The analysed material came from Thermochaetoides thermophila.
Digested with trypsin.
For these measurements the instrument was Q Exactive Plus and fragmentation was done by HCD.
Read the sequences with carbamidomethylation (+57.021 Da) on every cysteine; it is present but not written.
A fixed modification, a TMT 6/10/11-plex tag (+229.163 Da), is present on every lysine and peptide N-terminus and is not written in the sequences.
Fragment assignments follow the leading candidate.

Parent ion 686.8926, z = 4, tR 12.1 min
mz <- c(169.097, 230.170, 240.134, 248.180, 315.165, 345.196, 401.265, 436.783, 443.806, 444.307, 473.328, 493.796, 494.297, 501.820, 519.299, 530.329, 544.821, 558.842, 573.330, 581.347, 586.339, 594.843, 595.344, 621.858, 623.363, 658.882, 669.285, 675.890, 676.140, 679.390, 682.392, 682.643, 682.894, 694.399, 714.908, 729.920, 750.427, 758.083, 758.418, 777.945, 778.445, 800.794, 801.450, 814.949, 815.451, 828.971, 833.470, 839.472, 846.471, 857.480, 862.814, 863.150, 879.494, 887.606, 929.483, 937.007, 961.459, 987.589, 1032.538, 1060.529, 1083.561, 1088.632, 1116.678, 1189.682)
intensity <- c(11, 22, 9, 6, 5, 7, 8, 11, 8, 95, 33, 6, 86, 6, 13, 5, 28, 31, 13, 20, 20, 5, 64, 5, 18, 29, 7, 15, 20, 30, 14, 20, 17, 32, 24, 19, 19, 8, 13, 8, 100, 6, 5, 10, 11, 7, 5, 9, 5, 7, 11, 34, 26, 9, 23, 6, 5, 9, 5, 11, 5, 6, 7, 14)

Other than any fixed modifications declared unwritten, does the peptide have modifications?
Affirmative: deamidation on N15.

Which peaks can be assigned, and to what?
778.445,y12 2+
444.307,y4 2+
494.297,b5 2+
595.344,b7 2+
473.328,y2
694.399,y10 2+
558.842,y7 2+
679.390,b9 2+
658.882,y9 2+
544.821,b6 2+
879.494,y14 2+
714.908,b10 2+
929.483,b15 2+
230.170,cleaved tag
682.643,prec-NH3 4+
586.339,b7-H2O 2+
750.427,b11 2+
729.920,y11 2+
623.363,y8 2+
682.894,prec-NH3 4+ isotope
682.392,prec-H2O 4+
1189.682,b7
758.418,b17 3+ isotope
519.299,y12 3+
436.783,b4 2+
815.451,b12 2+ isotope
169.097,internal-PA
814.949,b12 2+
987.589,b5
887.606,y4
240.134,internal-PAA
758.083,b17 3+
401.265,b3 2+
1116.678,y7
828.971,y13 2+
345.196,b1
800.794,y18 3+
937.007,y15 2+
1088.632,b6
501.820,y5 2+
530.329,y6 2+

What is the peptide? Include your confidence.
DKVADTTPAAAEGGN[+0.9840]GKPK [very high]

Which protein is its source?
Putative tRNA-binding protein (CTHT_0035530, G0S6Y9, Chaetomium thermophilum), residues 171 to 189.